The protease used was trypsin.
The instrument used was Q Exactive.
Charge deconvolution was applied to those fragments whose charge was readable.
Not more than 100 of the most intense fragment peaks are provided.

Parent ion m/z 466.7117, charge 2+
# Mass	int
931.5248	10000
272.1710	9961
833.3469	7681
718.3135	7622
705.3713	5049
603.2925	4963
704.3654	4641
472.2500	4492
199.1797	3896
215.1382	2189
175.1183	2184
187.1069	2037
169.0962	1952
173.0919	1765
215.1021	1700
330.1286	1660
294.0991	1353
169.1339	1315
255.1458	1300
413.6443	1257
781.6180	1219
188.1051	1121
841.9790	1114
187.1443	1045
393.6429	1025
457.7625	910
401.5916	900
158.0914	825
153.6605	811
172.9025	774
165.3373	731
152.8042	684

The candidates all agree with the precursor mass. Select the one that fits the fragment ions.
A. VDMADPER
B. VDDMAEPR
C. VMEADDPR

B (VDDMAEPR). Matched b and y fragment ions: 4 for A, 8 for B and 3 for C.

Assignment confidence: confident, 99%
Annotation:
m/z 175.1183: y1
m/z 272.1710: y2
m/z 472.2500: y4
m/z 603.2925: y5
m/z 718.3135: y6
m/z 833.3469: y7
m/z 215.1021: b2
m/z 330.1286: b3
m/z 158.0914: y1-NH3
m/z 255.1458: y2-NH3
m/z 187.1069: a2